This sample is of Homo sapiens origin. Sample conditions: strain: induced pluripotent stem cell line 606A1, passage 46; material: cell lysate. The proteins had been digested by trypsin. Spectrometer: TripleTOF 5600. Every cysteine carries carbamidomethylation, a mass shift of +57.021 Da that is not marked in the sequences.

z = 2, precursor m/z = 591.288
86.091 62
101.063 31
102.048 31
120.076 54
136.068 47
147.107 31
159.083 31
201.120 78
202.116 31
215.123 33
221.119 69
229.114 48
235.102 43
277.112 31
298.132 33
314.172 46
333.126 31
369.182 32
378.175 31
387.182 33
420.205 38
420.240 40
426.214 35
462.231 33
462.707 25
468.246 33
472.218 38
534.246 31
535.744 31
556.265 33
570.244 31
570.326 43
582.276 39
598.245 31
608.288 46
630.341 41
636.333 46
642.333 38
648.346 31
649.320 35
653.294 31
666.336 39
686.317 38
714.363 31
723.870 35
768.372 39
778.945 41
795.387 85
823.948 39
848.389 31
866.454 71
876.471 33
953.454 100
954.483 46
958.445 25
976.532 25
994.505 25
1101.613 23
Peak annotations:
- a2, 201.120
- b2, 229.114
- b3-H2O, 298.132
- b4, 387.182
- b5, 534.246
- precursor-H2O++, 582.276
- y6, 795.387
- y8, 953.454
What it could be:
  DLSAFEVSWK	0.90
Mods: none; Molecular formula: C55H80N12O17; Calculated monoisotopic mass: 1180.5764 Da; Backbone bonds with an ion: 3 of 9; Species: Homo sapiens; Measured neutral mass: 1180.561 Da; Order not fixed by the main ion series: D1-L2, S3-A4, E6-K10